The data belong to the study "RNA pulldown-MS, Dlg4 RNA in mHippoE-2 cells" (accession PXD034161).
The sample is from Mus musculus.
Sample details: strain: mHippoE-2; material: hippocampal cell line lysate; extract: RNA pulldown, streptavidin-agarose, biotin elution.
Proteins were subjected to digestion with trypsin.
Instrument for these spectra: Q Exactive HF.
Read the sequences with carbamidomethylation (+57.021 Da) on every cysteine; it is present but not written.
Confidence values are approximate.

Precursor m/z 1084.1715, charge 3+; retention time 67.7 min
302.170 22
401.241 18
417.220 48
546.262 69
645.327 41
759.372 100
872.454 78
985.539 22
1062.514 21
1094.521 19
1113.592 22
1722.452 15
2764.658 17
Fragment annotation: y3 = 417.22, y4 = 546.26, y5 = 645.33, y6 = 759.37, y7 = 872.45, y8 = 985.54, y9 = 1113.59, y19²⁺ = 1094.52, b3 = 302.17, b4 = 401.24, y19-CH4SO²⁺ = 1062.51
Leading candidate: TSLVASQDCTPLGSNM[Oxidation]SDQEQLLNVENQR
Probability: 0.90
Alternative assignments: none in contention
Modifications: oxidation on M16
Bond coverage: 10 of 28
Protein match: Supervillin (Svil, Q8K4L3)
Species: Mus musculus
Neutral mass: 3249.493 Da